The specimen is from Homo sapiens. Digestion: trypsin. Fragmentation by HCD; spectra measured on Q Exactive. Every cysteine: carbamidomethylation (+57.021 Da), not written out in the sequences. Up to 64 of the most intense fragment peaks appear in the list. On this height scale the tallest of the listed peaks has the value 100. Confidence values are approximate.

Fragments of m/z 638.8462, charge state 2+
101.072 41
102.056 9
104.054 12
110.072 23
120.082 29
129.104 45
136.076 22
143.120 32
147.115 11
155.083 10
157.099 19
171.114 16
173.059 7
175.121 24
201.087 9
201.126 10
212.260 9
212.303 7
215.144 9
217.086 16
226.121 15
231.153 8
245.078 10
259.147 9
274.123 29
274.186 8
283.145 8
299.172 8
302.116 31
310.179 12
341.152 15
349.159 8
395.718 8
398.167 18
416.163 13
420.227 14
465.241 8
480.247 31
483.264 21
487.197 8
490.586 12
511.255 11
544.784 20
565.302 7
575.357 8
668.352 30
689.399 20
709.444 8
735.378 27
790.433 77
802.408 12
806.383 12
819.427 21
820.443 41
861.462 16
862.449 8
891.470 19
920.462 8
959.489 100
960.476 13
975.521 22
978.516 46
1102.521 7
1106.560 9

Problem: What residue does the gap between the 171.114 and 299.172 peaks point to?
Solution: The gap equals 128.058 and corresponds to glutamine (Q), which has a residue mass of 128.059.

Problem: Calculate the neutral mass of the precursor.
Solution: From (m/z − 1.00728) × 2 we get 1275.678 Da.

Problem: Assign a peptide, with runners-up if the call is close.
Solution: GIQSAMNTSIVR (confident, 99%)

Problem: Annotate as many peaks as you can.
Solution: 101.072 -> immonium Q | 104.054 -> immonium M | 143.120 -> a2 | 171.114 -> b2 | 175.121 -> y1 | 274.186 -> y2 | 299.172 -> b3 | 544.784 -> y10-H2O^2 | 575.357 -> y5 | 689.399 -> y6 | 820.443 -> y7 | 891.470 -> y8 | 978.516 -> y9 | 1106.560 -> y10

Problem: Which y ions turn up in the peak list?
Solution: y1, y2, y5, y6, y7, y8, y9 and y10.

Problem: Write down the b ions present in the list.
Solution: b2 and b3.

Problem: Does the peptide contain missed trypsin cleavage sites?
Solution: None present.

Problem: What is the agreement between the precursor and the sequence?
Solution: The calculated m/z is 638.8375, so the error is +13.6 ppm.